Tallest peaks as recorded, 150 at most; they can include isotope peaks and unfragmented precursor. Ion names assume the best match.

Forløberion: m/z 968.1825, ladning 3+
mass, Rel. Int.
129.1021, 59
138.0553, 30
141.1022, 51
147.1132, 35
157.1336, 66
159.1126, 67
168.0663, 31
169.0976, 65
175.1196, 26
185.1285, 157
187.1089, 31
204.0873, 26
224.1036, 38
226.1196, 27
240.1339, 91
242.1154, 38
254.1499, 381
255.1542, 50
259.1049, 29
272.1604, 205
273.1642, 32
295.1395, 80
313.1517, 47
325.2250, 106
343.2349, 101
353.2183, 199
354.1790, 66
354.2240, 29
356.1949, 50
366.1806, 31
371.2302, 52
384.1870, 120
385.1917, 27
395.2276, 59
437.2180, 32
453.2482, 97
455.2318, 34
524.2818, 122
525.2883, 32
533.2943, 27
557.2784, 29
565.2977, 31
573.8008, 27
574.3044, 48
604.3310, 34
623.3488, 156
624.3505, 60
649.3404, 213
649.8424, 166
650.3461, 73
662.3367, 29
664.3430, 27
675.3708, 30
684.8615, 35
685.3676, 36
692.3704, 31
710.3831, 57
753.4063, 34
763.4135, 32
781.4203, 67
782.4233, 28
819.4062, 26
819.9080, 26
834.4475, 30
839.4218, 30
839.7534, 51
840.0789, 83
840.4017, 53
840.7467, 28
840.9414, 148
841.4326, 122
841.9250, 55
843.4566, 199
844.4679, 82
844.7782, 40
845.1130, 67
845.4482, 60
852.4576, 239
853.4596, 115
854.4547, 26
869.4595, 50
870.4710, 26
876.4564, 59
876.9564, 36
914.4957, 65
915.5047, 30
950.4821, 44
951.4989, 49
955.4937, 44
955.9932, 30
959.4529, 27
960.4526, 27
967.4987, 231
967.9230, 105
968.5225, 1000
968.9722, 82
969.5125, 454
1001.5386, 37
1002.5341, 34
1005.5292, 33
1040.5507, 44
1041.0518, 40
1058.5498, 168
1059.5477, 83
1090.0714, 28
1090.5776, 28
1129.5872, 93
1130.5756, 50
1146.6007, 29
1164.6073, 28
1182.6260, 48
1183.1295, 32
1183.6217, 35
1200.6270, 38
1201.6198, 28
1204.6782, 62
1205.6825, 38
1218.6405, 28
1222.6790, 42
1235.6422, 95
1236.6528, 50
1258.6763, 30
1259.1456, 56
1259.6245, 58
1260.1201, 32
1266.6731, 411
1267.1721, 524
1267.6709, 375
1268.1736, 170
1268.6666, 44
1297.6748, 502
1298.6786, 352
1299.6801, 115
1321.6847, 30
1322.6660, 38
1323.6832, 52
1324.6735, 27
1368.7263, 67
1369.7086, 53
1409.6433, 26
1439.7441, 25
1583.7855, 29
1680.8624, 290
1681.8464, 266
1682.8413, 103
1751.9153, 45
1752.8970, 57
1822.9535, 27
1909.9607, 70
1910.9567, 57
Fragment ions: 147.1132 [y1+ +K], 533.2943 [y4+ +EEK], 604.3310 [y5+ +A], 675.3708 [y6+ +A], 843.4566 [y8+ +PA], 914.4957 [y9+ +A], 1001.5386 [y10+ +S], 1058.5498 [y11+ +G], 1129.5872 [y12+ +A], 565.2977 [y12++], 1200.6270 [y13+ +A], 1297.6748 [y14+ +P], 649.3404 [y14++], 1368.7263 [y15+ +A], 684.8615 [y15++], 1439.7441 [y16+ +A], 1583.7855 [y18+ +GS], 1680.8624 [y19+ +P], 840.9414 [y19++], 1751.9153 [y20+ +A], 876.4564 [y20++], 1822.9535 [y21+ +A], 1909.9607 [y22+ +S], 955.4937 [y22++], 1040.5507 [y24++ +AV], 1090.0714 [y25++ +V], 1182.6260 [y28++ +GGA], 1266.6731 [y30++ +PA], 185.1285 [b2+ +LA], 272.1604 [b3+ +S], 371.2302 [b4+ +V], 1222.6790 [b15+], 129.1021 [y1-H2O+], 254.1499 [b3-H2O+], 353.2183 [b4-H2O+], 1204.6782 [b15-H2O+], 1369.7086 [b33-H2O++], 157.1336 [a2+], 343.2349 [a4+], 141.1022 [int PA-CO], 159.1126 [int SV-CO], 169.0976 [int PA], 187.1089 [int SV], 224.1036 [int PGS-H2O], 226.1196 [int PAG], 240.1339 [int AAP], 242.1154 [int PGS], 313.1517 [int APGS], 354.1790 [int PAGGA], 384.1870 [int PGSAA], 453.2482 [int PAGGAV], 255.1542 [b3-H2O+ M+1], 273.1642 [b3+ M+1], 354.2240 [b4-H2O+ M+1], 385.1917 [int PGSAA M+1], 649.8424 [y14++ M+1], 650.3461 [y14++ M+2], 685.3676 [y15++ M+1], 876.9564 [y20++ M+1], 915.5047 [y9+ M+1], 955.9932 [y22++ M+1], 1002.5341 [y10+ M+1], 1041.0518 [y24++ M+1], 1059.5477 [y11+ M+1], 1090.5776 [y25++ M+1], 1183.1295 [y28++ M+1], 1183.6217 [y28++ M+2], 1201.6198 [y13+ M+1], 1205.6825 [b15-H2O+ M+1], 1267.1721 [y30++ M+1], 1267.6709 [y30++ M+2], 1268.1736 [y30++ M+3], 1298.6786 [y14+ M+1], 1299.6801 [y14+ M+2], 1910.9567 [y22+ M+1]
Shortlist:
* LASVPAGGAVAVSAAPGSAAPAAGSAPAAAEEKK (0.99)
Chemical formula: C125H208N36O43; Share of listed intensity explained: 57%; Source protein: Large ribosomal subunit protein P2 (RPLP2, P05387); Protein positions: 62-95; Neutral mass: 2901.526 Da

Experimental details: The sample originates from Homo sapiens. The sample: strain: MDA-MB-231; material: cells; health: breast adenocarcinoma; medium: DMEM with 10% fetal bovine serum. Enzymatic digestion was performed using trypsin. The instrument in this experiment was Orbitrap Exploris 240; ions were fragmented by HCD.